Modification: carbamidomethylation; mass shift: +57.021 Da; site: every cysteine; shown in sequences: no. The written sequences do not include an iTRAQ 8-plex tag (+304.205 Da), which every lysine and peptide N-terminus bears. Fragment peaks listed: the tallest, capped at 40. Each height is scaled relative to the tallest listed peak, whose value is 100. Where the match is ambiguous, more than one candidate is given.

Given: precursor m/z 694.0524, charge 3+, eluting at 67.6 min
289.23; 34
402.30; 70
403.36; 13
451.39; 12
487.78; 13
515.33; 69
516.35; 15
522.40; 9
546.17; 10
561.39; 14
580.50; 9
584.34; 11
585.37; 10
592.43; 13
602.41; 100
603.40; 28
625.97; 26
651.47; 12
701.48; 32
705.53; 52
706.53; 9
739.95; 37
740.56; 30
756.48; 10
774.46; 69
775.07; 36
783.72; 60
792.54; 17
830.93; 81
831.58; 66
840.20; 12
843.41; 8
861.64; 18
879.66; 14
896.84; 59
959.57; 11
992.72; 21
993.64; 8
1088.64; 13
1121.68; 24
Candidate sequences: {"SSLISSLEEEVSILNR": 0.99}
PTMs: only the fixed ones
Theoretical neutral mass: 2079.1366 Da
Bonds covered: 12 of 15
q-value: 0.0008
Source protein: Nuclear mitotic apparatus protein 1 (Numa1, F1LW91)
Peak labels: y2 289.23; y3 402.30; y3 M+1 403.36; a2 451.39; y4 515.33; y4 M+1 516.35; b8^2 561.39; y5-H2O 584.34; b3 592.43; y5 602.41; y5 M+1 603.40; b9^2 625.97; y6 701.48; b4 705.53; b4 M+1 706.53; b11^2 739.95; b12-H2O^2 or b5-H2O 774.46; b12^2 783.72; b5 792.54; b13-H2O^2 830.93; b13^2 840.20; b6-H2O 861.64; b6 879.66; b14^2 896.84; y8 959.57; b7 992.72; b7 M+1 993.64; y9 1088.64; b8 1121.68

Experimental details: The sample was prepared from Rattus rattus. Recorded for this sample: material: INS-1E insulinoma cells; strain: INS-1E. The proteins had been digested by trypsin. The spectra come from LTQ Orbitrap Velos, and fragmentation was by CID. MS2 resolution: low (0.5 m/z tolerance).